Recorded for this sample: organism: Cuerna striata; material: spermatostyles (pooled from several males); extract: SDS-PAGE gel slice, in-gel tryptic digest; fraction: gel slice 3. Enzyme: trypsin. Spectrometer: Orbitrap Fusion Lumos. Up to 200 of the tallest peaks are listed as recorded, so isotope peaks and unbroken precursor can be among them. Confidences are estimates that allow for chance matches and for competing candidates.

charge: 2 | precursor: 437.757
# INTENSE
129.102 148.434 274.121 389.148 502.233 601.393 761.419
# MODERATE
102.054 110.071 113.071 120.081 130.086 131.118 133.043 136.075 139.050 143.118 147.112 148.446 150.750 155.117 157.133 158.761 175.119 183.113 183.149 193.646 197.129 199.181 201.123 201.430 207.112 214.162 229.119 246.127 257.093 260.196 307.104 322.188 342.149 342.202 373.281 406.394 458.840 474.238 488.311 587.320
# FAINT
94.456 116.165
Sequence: IC[Carbamidomethyl]LDILK - strong, 95%
Explained intensity: 54%
Observed mass: 873.499 Da
Residues whose order the peaks leave open: none
Matched peaks: 147.112 y1, 260.196 y2, 373.281 y3, 488.311 y4, 601.393 y5, 761.419 y6, 274.121 b2, 502.233 b4, 129.102 y1-H2O, 130.086 y1-NH3, 246.127 a2, 474.238 a4, 342.202 internal LDI, 389.148 internal C[Carbamidomethyl]LD, 133.043 imm. C(cam)